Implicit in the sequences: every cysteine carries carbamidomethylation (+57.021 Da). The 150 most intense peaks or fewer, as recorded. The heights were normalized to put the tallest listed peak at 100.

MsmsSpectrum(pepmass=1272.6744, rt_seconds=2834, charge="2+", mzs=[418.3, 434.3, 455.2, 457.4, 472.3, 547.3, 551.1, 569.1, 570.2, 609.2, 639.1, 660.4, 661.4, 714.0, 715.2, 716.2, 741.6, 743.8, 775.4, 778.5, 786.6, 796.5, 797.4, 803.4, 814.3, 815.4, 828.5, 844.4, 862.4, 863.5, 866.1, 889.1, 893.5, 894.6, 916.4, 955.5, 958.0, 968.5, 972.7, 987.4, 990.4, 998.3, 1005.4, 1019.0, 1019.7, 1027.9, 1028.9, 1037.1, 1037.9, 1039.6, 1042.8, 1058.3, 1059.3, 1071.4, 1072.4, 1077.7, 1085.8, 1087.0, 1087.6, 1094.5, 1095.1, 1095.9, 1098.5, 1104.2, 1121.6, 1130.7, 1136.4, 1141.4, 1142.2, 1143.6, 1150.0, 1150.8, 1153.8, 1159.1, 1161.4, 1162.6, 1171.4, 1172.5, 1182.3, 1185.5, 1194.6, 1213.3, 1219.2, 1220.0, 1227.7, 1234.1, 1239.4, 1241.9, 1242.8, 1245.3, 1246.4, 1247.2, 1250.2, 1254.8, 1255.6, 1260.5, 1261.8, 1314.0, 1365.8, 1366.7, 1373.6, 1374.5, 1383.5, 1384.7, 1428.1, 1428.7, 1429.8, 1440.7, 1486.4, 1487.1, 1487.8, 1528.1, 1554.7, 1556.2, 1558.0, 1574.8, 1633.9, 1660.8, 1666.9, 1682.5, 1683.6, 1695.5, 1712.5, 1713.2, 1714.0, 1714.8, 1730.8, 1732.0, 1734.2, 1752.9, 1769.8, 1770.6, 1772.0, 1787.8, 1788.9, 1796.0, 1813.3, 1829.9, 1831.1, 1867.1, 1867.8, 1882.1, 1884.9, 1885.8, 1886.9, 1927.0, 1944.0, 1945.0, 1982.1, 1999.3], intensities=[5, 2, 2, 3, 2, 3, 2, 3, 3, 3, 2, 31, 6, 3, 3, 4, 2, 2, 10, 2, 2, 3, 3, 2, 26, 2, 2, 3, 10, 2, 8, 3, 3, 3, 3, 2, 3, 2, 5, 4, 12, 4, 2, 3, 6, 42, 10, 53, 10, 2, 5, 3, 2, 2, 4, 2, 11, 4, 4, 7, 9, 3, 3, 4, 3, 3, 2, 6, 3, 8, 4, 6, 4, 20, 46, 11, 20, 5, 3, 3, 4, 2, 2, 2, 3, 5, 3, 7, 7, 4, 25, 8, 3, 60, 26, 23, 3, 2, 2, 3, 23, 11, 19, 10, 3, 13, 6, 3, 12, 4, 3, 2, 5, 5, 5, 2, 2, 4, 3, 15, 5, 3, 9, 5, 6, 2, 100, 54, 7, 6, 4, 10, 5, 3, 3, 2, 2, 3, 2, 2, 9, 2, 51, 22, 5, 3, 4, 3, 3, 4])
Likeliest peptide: VKEDENVPFLLVGNKSDLEDKR, confident
Theoretical neutral mass: 2543.3231 Da
Bond coverage: 13 of 21
From protein: Ras-related protein Ral-A (RALA, P11233)
Residues: 114-135
Order not fixed by the main ion series: V1-K2, E3-D4, E5-N6, P8-F9, L18-R22
Ions assigned: y5 = 660.4 | y5 13C = 661.4 | b6 = 715.2 | y6 = 775.4 | b7 = 814.3 | b7 13C = 815.4 | y7-H2O = 844.4 | y7 = 862.4 | y7 13C = 863.5 | y15++ = 866.1 | y8 = 990.4 | y18-H2O++ = 1027.9 | y18++ = 1037.1 | b9 = 1058.3 | b9 13C = 1059.3 | y20++ = 1159.1 | y10 = 1161.4 | y10 13C = 1162.6 | b10 = 1171.4 | b10 13C = 1172.5 | y11 = 1260.5 | y12 = 1373.6 | y12 13C = 1374.5 | b12 = 1383.5 | b12 13C = 1384.7 | b13 = 1440.7 | b14 = 1554.7 | y15 = 1730.8 | y15 13C = 1732.0 | b16-NH3 = 1752.9 | b16 = 1769.8 | y16 = 1829.9 | b17-NH3 = 1867.8 | b17 = 1884.9 | b17 13C = 1885.8 | y17-NH3 = 1927.0

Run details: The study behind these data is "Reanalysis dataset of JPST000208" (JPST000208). Origin (species): Homo sapiens. Conditions of this sample: material: cultured cells; health: colorectal cancer; mixed cell lines: SW480 (non-metastatic) and SW620 (metastatic). The digest was prepared with trypsin. The peptides were measured on LTQ Orbitrap Velos. MS2 resolution: low (0.5 m/z tolerance).